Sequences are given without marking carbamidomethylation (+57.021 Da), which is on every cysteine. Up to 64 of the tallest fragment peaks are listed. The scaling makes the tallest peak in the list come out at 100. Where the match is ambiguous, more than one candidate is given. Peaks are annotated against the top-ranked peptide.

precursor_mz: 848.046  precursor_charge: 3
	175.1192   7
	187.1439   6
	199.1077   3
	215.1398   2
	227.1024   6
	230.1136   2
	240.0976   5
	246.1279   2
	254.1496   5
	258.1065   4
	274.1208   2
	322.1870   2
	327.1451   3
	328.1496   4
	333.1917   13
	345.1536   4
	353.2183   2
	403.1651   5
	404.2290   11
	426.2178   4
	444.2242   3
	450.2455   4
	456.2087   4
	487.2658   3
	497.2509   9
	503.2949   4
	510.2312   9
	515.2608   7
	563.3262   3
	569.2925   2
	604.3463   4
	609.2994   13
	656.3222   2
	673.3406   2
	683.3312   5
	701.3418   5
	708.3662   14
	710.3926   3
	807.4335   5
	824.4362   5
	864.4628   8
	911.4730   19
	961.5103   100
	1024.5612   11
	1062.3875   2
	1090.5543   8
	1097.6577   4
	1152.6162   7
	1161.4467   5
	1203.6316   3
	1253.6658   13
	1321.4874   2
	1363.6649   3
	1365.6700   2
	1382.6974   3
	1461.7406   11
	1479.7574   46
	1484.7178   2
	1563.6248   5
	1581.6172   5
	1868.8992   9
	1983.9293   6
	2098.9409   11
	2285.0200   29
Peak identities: none
Proposed peptides: no peptide assigned
Measured neutral mass: 2541.116 Da

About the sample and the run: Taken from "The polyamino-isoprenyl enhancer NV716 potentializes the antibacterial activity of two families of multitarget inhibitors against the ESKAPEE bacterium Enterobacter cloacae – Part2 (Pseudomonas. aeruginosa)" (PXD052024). Species: Pseudomonas aeruginosa BWHPSA046. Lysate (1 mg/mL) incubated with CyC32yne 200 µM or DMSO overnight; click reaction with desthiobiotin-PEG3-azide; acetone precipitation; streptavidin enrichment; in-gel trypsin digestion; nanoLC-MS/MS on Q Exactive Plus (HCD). Cleavage enzyme: trypsin. Instrument for these spectra: Q Exactive Plus. Where isotope peaks gave a fragment's charge, it was converted to its singly charged m/z.